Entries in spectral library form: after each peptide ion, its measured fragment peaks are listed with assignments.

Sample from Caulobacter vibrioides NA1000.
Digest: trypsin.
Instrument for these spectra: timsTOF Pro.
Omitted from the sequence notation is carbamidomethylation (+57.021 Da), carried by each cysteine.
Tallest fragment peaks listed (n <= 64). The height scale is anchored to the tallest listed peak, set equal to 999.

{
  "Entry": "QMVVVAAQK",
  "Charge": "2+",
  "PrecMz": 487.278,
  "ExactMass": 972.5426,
  "peaks": [[231.116, 87, "int MV"], [242.146, 86], [244.081, 115], [244.089, 56], [257.157, 114], [257.164, 69], [258.147, 131, "y2-NH3"], [286.200, 52], [303.652, 70], [308.195, 70, "y6++"], [341.156, 141], [341.166, 94, "b3-H2O"], [341.211, 70], [342.149, 296, "b3-NH3"], [346.152, 49], [346.208, 448, "y3"], [355.170, 61], [356.188, 80], [369.204, 61], [369.249, 159, "int VVVA"], [369.694, 69], [382.209, 87], [384.262, 60], [413.220, 174], [417.246, 310, "y4"], [419.245, 90], [428.681, 52], [440.237, 49, "b4-H2O"], [440.283, 114], [441.217, 67, "b4-NH3"], [443.249, 96], [446.235, 68], [459.726, 64], [470.762, 76], [501.306, 49], [512.254, 49], [516.315, 999, "y5"], [519.292, 49], [522.301, 75], [530.784, 57], [539.326, 61], [551.322, 56], [568.337, 49], [583.293, 56], [589.288, 93], [602.281, 54], [610.344, 208, "b6-H2O"], [612.335, 123], [615.380, 896, "y6"], [668.355, 97], [681.379, 204, "b7-H2O"], [684.388, 51], [697.429, 56, "y7-NH3"], [714.450, 924, "y7"], [714.467, 80], [715.383, 52], [746.424, 98], [782.413, 49], [800.471, 51], [809.433, 122, "b8-H2O"], [844.503, 93], [845.479, 183], [846.503, 88], [955.534, 662]]
}
Confidence: high